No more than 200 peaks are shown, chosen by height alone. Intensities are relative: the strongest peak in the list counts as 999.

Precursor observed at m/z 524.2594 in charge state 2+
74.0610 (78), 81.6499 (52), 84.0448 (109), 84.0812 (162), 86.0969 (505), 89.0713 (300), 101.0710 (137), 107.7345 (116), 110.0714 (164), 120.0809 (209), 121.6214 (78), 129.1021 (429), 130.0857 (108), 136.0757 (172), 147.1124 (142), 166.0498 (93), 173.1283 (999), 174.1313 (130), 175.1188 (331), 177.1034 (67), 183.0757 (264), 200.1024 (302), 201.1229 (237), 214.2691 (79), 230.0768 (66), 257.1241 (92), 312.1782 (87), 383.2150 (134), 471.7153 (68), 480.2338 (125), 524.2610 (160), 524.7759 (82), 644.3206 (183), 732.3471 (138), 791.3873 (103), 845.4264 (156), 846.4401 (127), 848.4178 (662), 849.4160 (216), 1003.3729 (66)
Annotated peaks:
- Imm-Q-NH3, 84.04
- Imm-Q, 101.07
- Imm-H, 110.07
- Imm-F, 120.08
- y1, 175.12
- b2-NH3, 183.08
- b2, 200.10
- b3, 257.12
- y2, 312.18
- y3, 383.22
- y8-NH3^2, 480.23
- precursor^2, 524.26
- y5, 644.32
- y6, 791.39
- y7, 848.42
- y7 iso1, 849.42
Peptide call: AQGFNFAHR, probability 99%
PTMs: none
Chemical formula: C47H66N16O12
Calculated monoisotopic mass: 1046.5046 Da
Mass error: -0.3 ppm
Intensity explained: 42%
Source protein: Uncharacterized protein (ASPBRDRAFT_256920, A0A1L9V2R8)
Species: Aspergillus brasiliensis

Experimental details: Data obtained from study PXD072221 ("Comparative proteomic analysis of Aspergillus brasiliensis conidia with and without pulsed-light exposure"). Taxon: Aspergillus brasiliensis CBS 101740. Protease: trypsin. Acquisition instrument: Q Exactive HF.